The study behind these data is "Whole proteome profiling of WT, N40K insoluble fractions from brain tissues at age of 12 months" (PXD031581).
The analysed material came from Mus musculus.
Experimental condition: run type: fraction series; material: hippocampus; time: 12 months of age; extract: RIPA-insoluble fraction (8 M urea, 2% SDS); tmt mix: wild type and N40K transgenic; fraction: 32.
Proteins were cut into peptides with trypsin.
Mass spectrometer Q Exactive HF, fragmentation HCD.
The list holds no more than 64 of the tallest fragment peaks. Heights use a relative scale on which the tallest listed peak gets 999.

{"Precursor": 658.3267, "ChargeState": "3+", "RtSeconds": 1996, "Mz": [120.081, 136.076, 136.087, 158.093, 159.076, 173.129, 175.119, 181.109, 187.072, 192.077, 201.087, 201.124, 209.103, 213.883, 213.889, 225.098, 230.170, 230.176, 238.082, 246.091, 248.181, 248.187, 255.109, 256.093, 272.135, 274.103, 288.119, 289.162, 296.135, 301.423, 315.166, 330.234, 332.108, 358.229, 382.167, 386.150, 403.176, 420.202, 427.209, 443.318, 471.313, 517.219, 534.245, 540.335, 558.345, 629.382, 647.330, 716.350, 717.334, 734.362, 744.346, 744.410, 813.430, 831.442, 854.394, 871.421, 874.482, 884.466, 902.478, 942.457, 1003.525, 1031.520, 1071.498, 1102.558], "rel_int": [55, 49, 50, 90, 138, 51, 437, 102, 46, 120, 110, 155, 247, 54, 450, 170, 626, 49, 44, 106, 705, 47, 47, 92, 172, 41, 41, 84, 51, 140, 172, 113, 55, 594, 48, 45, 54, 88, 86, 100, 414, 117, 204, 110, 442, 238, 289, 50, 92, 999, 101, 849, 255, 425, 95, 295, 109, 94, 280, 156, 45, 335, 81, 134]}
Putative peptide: [TMT6plex]-QLSADSAEAHSLNMNR
Match confidence: 99%
Alternative assignments: none found
Mods: a TMT 6/10/11-plex tag on the N-terminus; Mass error: -2.7 ppm; Share of listed intensity explained: 83%; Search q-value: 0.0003; Measured neutral mass: 1971.958 Da
Fragment ions:
y(6)	734.36
b(5)	744.41
cleaved tag	230.17
b(1)	358.23
b(3)	558.35
y(1)	175.12
b(6)	831.44
b(2)	471.31
b(8)	1031.52
y(7)	871.42
y(5)	647.33
b(7)	902.48
b(6)-H2O	813.43
internal AH	209.10
b(4)	629.38
y(4)	534.25
y(2)-NH3	272.14
internal SLN	315.17
internal HS	225.10
y(8)	942.46
internal LS	201.12
internal SA	159.08
b(9)	1102.56
y(4)-NH3	517.22
a(1)	330.23
b(3)-H2O	540.34
internal AE	201.09
a(7)	874.48
internal NM	246.09
internal AH-CO	181.11
a(2)	443.32
y(7)-NH3	854.39
b(7)-H2O	884.47
internal SAD-H2O	256.09
y(6)-NH3	717.33
y(1)-NH3	158.09
y(3)	420.20
y(7)-H2O 2+	427.21
y(2)	289.16
y(9)	1071.50
y(3)-NH3	403.18
internal AHS	296.14
internal LS-CO	173.13
y(6)-H2O	716.35
internal AD	187.07
a(8)	1003.53
internal SAE	288.12
internal SAD	274.10